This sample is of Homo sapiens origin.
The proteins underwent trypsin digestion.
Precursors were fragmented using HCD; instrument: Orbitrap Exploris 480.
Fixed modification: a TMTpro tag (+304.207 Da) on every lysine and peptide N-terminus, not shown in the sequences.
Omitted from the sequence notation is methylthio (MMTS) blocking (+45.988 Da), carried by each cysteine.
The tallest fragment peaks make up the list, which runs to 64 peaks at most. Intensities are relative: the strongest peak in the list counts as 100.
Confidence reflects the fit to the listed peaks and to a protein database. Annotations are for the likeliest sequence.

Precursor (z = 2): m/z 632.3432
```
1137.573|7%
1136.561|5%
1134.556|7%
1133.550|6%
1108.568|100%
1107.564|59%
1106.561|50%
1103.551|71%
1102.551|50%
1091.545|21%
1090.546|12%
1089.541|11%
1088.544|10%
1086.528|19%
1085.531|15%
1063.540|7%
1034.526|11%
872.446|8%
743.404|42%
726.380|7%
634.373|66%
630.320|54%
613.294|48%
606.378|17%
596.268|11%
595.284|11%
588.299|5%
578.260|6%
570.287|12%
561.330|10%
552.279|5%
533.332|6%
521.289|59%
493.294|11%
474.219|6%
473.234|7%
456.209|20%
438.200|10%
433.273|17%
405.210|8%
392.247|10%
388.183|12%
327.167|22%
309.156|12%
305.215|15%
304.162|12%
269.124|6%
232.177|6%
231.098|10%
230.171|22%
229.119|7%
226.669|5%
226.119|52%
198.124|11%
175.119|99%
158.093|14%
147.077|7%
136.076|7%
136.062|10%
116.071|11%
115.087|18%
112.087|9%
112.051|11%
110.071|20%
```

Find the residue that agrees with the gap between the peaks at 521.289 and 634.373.
The gap comes to 113.084. The residue that fits is leucine or isoleucine (L/I), residue mass 113.084.

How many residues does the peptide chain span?
8 residues long.

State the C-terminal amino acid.
R = arginine.

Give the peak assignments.
112.087: R-NH3 immonium | 158.093: y1-NH3+ | 175.119: y1+ | 304.162: y2+ | 305.215: whole tag | 309.156: internal PQT-H2O | 327.167: internal PQT | 388.183: y3-NH3+ | 392.247: b1+ | 405.210: y3+ | 456.209: internal PQTE | 493.294: a2+ | 521.289: b2+ | 606.378: a3+ | 613.294: y5-NH3+ | 630.320: y5+ | 634.373: b3+ | 726.380: y6-NH3+ | 743.404: y6+ | 872.446: y7+

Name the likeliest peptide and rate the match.
#1 SEIPQTER [firm, 99%]

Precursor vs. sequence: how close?
Error in ppm: -5.8 (calculated m/z 632.3468).

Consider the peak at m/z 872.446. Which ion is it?
What appears at m/z 872.446 is y7+, namely the last 7 residues (EIPQTER), charge 1+.